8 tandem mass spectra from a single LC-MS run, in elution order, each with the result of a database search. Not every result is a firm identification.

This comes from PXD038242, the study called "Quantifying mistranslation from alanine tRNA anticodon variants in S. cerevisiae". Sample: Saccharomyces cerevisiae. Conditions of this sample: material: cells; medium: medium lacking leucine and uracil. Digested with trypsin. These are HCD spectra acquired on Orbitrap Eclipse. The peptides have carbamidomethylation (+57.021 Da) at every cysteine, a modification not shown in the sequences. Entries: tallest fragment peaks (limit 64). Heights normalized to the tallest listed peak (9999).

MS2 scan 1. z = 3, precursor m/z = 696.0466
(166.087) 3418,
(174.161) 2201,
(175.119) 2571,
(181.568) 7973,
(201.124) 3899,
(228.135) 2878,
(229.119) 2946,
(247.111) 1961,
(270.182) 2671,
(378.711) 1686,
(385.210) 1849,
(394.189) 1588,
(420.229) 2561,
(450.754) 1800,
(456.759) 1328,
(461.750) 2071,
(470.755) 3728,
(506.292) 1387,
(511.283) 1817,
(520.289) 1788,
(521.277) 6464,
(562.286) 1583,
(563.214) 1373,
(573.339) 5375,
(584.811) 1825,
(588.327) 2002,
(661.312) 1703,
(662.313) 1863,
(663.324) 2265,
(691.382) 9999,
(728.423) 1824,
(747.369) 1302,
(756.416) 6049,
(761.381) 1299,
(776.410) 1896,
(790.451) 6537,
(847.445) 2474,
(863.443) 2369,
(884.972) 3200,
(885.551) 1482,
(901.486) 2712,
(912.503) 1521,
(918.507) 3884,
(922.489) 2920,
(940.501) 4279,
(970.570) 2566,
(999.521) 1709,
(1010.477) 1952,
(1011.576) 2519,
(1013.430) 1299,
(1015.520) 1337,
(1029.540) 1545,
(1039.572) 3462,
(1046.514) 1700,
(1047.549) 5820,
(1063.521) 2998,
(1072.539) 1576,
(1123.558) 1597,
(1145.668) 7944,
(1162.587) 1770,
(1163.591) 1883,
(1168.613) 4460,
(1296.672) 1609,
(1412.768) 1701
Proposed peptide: FK[Acetyl]NRPAPSVEQVK[Acetyl]TCLK - 90%
Theoretical neutral mass: 2085.1041 Da
Cleavages seen: 10 of 16
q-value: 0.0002
Identified fragments:
m/z 420.229: y3
m/z 521.277: y4
m/z 691.382: y5
m/z 790.451: y6
m/z 918.507: y7
m/z 1047.549: y8
m/z 884.972: y15^2
m/z 588.327: b4
m/z 756.416: b6
m/z 378.711: b6^2
m/z 940.501: b8
m/z 470.755: b8^2
m/z 1039.572: b9
m/z 520.289: b9^2
m/z 1168.613: b10
m/z 584.811: b10^2
m/z 1296.672: b11
m/z 901.486: y7-17
m/z 450.754: y7-18^2
m/z 1029.540: y8-18
m/z 922.489: b8-18
m/z 461.750: b8-18^2
m/z 511.283: b9-18^2
m/z 728.423: a6
m/z 912.503: a8
m/z 1011.576: a9
m/z 201.124: VE-28 internal
m/z 228.135: QV internal
m/z 229.119: VE internal
m/z 270.182: VK[Acetyl] internal

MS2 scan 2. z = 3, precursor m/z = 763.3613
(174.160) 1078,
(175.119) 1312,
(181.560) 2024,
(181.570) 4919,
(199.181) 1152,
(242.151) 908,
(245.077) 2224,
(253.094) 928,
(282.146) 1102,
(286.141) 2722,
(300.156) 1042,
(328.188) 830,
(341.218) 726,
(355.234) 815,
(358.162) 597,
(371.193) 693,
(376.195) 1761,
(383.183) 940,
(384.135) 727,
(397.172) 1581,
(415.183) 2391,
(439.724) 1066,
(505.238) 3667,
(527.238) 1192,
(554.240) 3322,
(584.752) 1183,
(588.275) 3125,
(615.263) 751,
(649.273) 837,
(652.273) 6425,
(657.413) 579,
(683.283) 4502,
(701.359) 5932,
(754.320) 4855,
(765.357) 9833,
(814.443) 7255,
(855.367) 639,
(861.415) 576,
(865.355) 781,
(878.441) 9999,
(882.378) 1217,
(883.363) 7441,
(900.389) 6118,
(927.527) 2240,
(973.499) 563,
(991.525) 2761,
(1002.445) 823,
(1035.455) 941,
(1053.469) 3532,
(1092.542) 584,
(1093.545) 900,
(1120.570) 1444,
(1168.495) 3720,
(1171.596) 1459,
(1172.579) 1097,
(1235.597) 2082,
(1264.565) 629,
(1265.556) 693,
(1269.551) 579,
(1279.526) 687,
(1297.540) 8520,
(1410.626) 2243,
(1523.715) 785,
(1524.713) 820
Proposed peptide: HDMK[Acetyl]EAEK[Acetyl]DEILLM[Oxidation]ENSR - 90%
Theoretical neutral mass: 2287.0460 Da
Cleavages seen: 15 of 17
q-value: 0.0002
Identified fragments:
m/z 175.119: y1
m/z 376.195: y3
m/z 505.238: y4
m/z 652.273: y5
m/z 765.357: y6
m/z 383.183: y6^2
m/z 878.441: y7
m/z 439.724: y7^2
m/z 991.525: y8
m/z 1120.570: y9
m/z 1235.597: y10
m/z 253.094: b2
m/z 384.135: b3
m/z 554.240: b4
m/z 683.283: b5
m/z 754.320: b6
m/z 883.363: b7
m/z 1053.469: b8
m/z 527.238: b8^2
m/z 1168.495: b9
m/z 584.752: b9^2
m/z 1297.540: b10
m/z 649.273: b10^2
m/z 1410.626: b11
m/z 1523.715: b12
m/z 588.275: y5-64
m/z 701.359: y6-64
m/z 814.443: y7-64
m/z 861.415: y7-17
m/z 927.527: y8-64
m/z 1171.596: y10-64
m/z 865.355: b7-18
m/z 1035.455: b8-18
m/z 1279.526: b10-18
m/z 855.367: a7
m/z 1269.551: a10
m/z 245.077: DE internal
m/z 282.146: K[Acetyl]E-18 internal
m/z 286.141: K[Acetyl]D internal
m/z 300.156: K[Acetyl]E internal
m/z 358.162: DEI internal
m/z 371.193: K[Acetyl]EA internal
m/z 397.172: EK[Acetyl]D-18 internal
m/z 415.183: EK[Acetyl]D internal
m/z 1524.713: b12+i

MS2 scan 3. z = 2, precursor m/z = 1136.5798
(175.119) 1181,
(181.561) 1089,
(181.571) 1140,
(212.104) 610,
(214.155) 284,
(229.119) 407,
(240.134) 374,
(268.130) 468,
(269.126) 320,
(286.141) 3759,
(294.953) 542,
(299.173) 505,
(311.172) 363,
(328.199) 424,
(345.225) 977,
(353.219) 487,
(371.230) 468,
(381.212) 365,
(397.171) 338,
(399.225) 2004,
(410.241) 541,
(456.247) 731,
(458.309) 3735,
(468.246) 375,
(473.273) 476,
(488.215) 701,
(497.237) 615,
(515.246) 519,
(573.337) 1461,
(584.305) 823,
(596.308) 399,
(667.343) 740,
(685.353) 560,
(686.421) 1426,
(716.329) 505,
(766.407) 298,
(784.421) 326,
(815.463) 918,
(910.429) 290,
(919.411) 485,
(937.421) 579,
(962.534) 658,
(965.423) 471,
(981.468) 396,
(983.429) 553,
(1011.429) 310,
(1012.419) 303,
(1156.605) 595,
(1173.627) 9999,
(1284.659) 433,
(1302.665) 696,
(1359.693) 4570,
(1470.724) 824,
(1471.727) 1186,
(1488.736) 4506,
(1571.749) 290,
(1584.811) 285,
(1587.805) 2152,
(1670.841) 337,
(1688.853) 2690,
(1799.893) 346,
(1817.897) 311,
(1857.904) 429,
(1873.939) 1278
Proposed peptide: K[Acetyl]DLGQTVEGEPNFEIDIK[Acetyl]R - 90%
Theoretical neutral mass: 2271.1383 Da
Cleavages seen: 16 of 18
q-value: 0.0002
Identified fragments:
m/z 175.119: y1
m/z 345.225: y2
m/z 458.309: y3
m/z 573.337: y4
m/z 686.421: y5
m/z 815.463: y6
m/z 962.534: y7
m/z 1173.627: y9
m/z 1302.665: y10
m/z 1359.693: y11
m/z 1488.736: y12
m/z 1587.805: y13
m/z 1688.853: y14
m/z 1873.939: y16
m/z 286.141: b2
m/z 399.225: b3
m/z 456.247: b4
m/z 584.305: b5
m/z 685.353: b6
m/z 784.421: b7
m/z 328.199: y2-17
m/z 1156.605: y9-17
m/z 1284.659: y10-18
m/z 1470.724: y12-18
m/z 1670.841: y14-18
m/z 1799.893: y15-17
m/z 268.130: b2-18
m/z 381.212: b3-18
m/z 667.343: b6-18
m/z 766.407: b7-18
m/z 371.230: a3
m/z 212.104: PN internal
m/z 229.119: DL internal
m/z 299.173: LGQ internal
m/z 488.215: EPNF internal
m/z 716.329: PNFEID internal
m/z 1471.727: y12-18+i

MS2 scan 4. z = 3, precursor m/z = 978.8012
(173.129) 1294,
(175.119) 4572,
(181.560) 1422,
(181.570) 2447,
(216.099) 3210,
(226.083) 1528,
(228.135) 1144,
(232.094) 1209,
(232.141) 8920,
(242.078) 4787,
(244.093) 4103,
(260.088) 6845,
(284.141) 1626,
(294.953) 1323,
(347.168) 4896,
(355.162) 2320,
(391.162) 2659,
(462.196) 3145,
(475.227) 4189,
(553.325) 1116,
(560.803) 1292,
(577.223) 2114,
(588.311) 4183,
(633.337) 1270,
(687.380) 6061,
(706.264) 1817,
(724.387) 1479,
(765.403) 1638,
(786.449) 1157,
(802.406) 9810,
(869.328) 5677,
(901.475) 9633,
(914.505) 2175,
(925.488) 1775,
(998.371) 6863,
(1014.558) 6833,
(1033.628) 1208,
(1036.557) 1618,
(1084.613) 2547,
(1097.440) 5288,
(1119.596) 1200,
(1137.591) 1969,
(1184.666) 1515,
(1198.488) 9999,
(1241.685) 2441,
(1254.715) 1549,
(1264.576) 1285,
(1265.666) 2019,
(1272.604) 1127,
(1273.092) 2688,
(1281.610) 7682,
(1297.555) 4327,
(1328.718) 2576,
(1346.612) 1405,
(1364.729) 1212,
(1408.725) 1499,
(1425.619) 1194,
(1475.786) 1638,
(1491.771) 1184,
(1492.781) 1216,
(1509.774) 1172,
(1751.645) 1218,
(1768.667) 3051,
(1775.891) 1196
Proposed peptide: DGSLPWLRPDTK[Carbamyl]TQVTVEYEDDNGR - 40%
Identified fragments:
m/z 175.119: y1
m/z 232.141: y2
m/z 1281.610: y21^2
m/z 260.088: b3
m/z 925.488: b8
m/z 1272.604: y21-18^2
m/z 1273.092: y21-17^2
m/z 242.078: b3-18
m/z 355.162: b4-18
m/z 232.094: a3
m/z 553.325: PWLR internal
m/z 765.403: PWLRPD internal

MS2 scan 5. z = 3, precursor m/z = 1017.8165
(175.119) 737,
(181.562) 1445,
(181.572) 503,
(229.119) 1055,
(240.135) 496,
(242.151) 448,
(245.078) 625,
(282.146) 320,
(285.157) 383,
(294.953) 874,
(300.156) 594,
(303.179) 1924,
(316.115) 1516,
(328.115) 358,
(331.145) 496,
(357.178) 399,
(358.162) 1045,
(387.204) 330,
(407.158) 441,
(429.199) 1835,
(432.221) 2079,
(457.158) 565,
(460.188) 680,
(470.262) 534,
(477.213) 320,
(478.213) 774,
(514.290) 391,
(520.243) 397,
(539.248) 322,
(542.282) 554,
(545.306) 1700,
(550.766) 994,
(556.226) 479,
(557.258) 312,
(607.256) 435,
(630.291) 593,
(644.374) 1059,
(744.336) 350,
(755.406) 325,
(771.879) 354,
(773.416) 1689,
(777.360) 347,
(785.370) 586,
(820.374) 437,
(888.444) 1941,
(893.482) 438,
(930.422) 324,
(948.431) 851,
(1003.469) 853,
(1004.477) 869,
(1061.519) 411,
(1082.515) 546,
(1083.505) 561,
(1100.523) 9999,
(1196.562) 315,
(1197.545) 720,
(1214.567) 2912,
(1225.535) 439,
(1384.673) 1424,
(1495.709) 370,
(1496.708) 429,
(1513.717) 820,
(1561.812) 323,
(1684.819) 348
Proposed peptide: LDEALQDYIFCK[Acetyl]EK[Acetyl]NPDDEVIEQR - 90%
Theoretical neutral mass: 3050.4179 Da
Cleavages seen: 19 of 23
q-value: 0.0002
Identified fragments:
m/z 175.119: y1
m/z 303.179: y2
m/z 432.221: y3
m/z 545.306: y4
m/z 644.374: y5
m/z 773.416: y6
m/z 888.444: y7
m/z 1003.469: y8
m/z 1100.523: y9
m/z 550.766: y9^2
m/z 1214.567: y10
m/z 1384.673: y11
m/z 1513.717: y12
m/z 229.119: b2
m/z 358.162: b3
m/z 429.199: b4
m/z 542.282: b5
m/z 785.370: b7
m/z 948.431: b8
m/z 1061.519: b9
m/z 755.406: y6-18
m/z 1083.505: y9-17
m/z 1196.562: y10-18
m/z 1197.545: y10-17
m/z 1495.709: y12-18
m/z 930.422: b8-18
m/z 514.290: a5
m/z 242.151: LQ internal
m/z 245.078: DE internal
m/z 282.146: K[Acetyl]E-18 internal
m/z 285.157: K[Acetyl]N internal
m/z 300.156: K[Acetyl]E internal
m/z 316.115: DEA internal
m/z 328.115: PDD internal
m/z 331.145: CK[Acetyl] internal
m/z 357.178: LQD internal
m/z 407.158: QDY internal
m/z 457.158: PDDE internal
m/z 460.188: CK[Acetyl]E internal
m/z 470.262: K[Acetyl]EK[Acetyl] internal
m/z 478.213: FCK[Acetyl] internal
m/z 520.243: LQDY internal
m/z 539.248: DYIF internal
m/z 556.226: PDDEV internal
m/z 607.256: FCK[Acetyl]E internal
m/z 630.291: CK[Acetyl]EK[Acetyl] internal
m/z 1004.477: y8+i
m/z 1496.708: y12-18+i

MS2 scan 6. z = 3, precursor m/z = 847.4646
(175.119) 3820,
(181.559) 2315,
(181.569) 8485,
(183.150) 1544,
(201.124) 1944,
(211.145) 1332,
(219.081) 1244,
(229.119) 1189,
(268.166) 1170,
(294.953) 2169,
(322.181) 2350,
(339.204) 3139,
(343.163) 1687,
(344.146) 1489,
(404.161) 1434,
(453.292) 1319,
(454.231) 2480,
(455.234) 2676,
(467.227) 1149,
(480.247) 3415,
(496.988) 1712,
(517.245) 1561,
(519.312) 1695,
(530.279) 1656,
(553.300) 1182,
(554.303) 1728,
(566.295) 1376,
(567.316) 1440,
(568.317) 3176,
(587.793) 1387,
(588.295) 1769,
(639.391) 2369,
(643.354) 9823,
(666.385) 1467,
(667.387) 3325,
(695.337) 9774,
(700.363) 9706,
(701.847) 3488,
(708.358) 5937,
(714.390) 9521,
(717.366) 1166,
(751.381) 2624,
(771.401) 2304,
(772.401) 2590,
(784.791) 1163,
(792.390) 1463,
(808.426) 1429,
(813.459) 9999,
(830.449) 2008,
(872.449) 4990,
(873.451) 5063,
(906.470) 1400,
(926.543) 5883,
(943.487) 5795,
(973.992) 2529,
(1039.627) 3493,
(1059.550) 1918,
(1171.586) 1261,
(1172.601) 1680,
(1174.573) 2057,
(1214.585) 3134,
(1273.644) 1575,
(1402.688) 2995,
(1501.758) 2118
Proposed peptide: DLTHVEPPK[Acetyl]DLDVILVAPK[Acetyl]GSGR - 90%
Theoretical neutral mass: 2539.3646 Da
Cleavages seen: 14 of 22
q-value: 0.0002
Identified fragments:
m/z 175.119: y1
m/z 643.354: y6
m/z 322.181: y6^2
m/z 714.390: y7
m/z 813.459: y8
m/z 926.543: y9
m/z 1039.627: y10
m/z 229.119: b2
m/z 467.227: b4
m/z 566.295: b5
m/z 695.337: b6
m/z 792.390: b7
m/z 1059.550: b9
m/z 530.279: b9^2
m/z 1174.573: b10
m/z 587.793: b10^2
m/z 1402.688: b12
m/z 701.847: b12^2
m/z 1501.758: b13
m/z 751.381: b13^2
m/z 201.124: a2
m/z 268.166: PK[Acetyl] internal
m/z 339.204: APK[Acetyl] internal
m/z 344.146: DLD internal
m/z 480.247: PPK[Acetyl]D internal
m/z 708.358: PPK[Acetyl]DLD internal
m/z 588.295: b10^2+i

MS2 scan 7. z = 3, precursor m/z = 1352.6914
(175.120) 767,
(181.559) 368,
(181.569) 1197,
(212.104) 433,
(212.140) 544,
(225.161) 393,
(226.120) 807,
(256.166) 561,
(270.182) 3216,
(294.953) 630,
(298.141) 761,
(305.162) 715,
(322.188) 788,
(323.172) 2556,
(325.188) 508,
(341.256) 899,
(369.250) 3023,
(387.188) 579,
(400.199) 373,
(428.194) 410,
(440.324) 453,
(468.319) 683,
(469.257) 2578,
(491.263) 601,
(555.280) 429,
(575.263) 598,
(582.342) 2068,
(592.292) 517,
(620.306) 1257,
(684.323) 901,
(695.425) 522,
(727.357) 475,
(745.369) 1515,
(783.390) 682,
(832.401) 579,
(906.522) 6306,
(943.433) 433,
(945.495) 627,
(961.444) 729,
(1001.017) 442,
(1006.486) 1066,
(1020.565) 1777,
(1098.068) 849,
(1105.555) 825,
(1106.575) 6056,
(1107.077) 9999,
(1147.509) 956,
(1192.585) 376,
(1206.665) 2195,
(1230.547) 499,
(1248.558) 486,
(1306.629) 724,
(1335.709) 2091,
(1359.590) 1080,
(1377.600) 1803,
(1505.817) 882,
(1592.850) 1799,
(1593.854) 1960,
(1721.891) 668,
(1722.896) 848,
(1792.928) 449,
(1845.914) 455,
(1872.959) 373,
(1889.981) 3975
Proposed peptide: GVLVVPGSWFK[Acetyl]SEGETEPPQPAESK[Acetyl]EVSNPNIIFFR - 80%
Identified fragments:
m/z 175.120: y1
m/z 322.188: y2
m/z 469.257: y3
m/z 582.342: y4
m/z 695.425: y5
m/z 906.522: y7
m/z 1020.565: y8
m/z 1206.665: y10
m/z 1335.709: y11
m/z 1505.817: y12
m/z 1592.850: y13
m/z 1721.891: y14
m/z 1792.928: y15
m/z 1889.981: y16
m/z 945.495: y16^2
m/z 1106.575: y19^2
m/z 270.182: b3
m/z 369.250: b4
m/z 468.319: b5
m/z 305.162: y2-17
m/z 1872.959: y16-17
m/z 1001.017: y17-17^2
m/z 1098.068: y19-17^2
m/z 341.256: a4
m/z 440.324: a5
m/z 212.104: NP internal
m/z 226.120: PQ internal
m/z 298.141: PAE internal
m/z 323.172: PPQ internal
m/z 325.188: PNI internal
m/z 387.188: K[Acetyl]SE internal
m/z 428.194: PGSW internal
m/z 491.263: PPQPA internal
m/z 555.280: PAESK[Acetyl] internal
m/z 575.263: PGSWF internal
m/z 620.306: PPQPAE internal
m/z 684.323: PAESK[Acetyl]E internal
m/z 745.369: PGSWFK[Acetyl] internal
m/z 1107.077: y19^2+i
m/z 1593.854: y13+i
m/z 1722.896: y14+i

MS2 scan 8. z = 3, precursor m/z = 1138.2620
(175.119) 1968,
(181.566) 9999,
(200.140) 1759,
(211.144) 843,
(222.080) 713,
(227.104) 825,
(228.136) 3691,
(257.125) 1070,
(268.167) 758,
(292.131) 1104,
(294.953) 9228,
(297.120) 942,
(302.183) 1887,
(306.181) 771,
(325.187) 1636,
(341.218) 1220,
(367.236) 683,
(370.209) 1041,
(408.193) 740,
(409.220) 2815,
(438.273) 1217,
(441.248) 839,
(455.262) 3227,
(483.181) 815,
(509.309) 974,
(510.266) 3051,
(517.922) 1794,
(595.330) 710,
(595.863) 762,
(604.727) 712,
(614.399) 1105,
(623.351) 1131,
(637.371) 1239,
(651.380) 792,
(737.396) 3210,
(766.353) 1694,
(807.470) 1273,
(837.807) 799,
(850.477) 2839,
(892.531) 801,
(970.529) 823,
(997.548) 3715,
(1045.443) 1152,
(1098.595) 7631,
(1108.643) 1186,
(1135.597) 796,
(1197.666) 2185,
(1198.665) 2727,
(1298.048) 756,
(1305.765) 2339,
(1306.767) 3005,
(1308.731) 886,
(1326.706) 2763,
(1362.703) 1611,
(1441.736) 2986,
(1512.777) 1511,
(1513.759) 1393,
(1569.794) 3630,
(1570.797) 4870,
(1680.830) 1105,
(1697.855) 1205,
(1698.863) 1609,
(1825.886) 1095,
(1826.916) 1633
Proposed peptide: NLGK[Acetyl]PVQLAQK[Acetyl]YYQQGADEVTFLNITSFR - 90%
Theoretical neutral mass: 3411.7463 Da
Cleavages seen: 18 of 28
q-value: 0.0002
Identified fragments:
m/z 175.119: y1
m/z 409.220: y3
m/z 510.266: y4
m/z 623.351: y5
m/z 737.396: y6
m/z 850.477: y7
m/z 997.548: y8
m/z 1098.595: y9
m/z 1197.666: y10
m/z 1326.706: y11
m/z 1441.736: y12
m/z 1512.777: y13
m/z 1569.794: y14
m/z 1697.855: y15
m/z 228.136: b2
m/z 455.262: b4
m/z 651.380: b6
m/z 892.531: b8
m/z 1680.830: y15-17
m/z 200.140: a2
m/z 257.125: QQ internal
m/z 268.167: K[Acetyl]P internal
m/z 292.131: YQ internal
m/z 325.187: GK[Acetyl]P internal
m/z 341.218: LGK[Acetyl] internal
m/z 367.236: K[Acetyl]PV internal
m/z 370.209: AQK[Acetyl] internal
m/z 438.273: LGK[Acetyl]P internal
m/z 441.248: QLAQ internal
m/z 509.309: PVQLA internal
m/z 637.371: PVQLAQ internal
m/z 1198.665: y10+i
m/z 1570.797: y14+i
m/z 1698.863: y15+i